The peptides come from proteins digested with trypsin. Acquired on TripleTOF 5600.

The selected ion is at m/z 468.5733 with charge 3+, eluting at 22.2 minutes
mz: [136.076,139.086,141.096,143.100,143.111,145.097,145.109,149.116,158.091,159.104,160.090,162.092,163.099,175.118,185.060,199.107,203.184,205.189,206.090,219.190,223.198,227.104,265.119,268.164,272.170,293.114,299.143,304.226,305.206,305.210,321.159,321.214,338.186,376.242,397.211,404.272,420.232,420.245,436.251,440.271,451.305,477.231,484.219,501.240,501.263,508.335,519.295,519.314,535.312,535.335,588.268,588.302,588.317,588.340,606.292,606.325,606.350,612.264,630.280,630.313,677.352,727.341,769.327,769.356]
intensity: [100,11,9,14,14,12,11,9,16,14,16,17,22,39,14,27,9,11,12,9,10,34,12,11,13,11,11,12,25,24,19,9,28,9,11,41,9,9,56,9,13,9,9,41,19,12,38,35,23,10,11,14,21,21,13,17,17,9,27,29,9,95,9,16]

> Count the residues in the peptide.
Its length is 9 residues.

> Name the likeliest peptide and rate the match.
(+304.21)-VDSAPEYYR, probability 99%

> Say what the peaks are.
136.076 imm. Y, 158.091 y_1-NH3+, 175.118 y_1+, 305.210 tag ion, 321.159 y_2-NH3+, 338.186 y_2+, 484.219 y_3-NH3+, 501.240 y_3+, 519.314 b_2+, 588.340 b_3-H2O+, 606.350 b_3+, 630.280 y_4+, 727.341 y_5+

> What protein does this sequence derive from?
Tenascin XB (TNXB, A0ABI7YZP1), residues 3995 to 4003.

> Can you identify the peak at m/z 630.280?
m/z 630.280 is assigned as y_4+, that is, the last 4 residues (EYYR), charge 1+.

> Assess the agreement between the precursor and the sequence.
Expected m/z 468.5751; deviation -3.9 ppm.

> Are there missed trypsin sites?
Count: 0.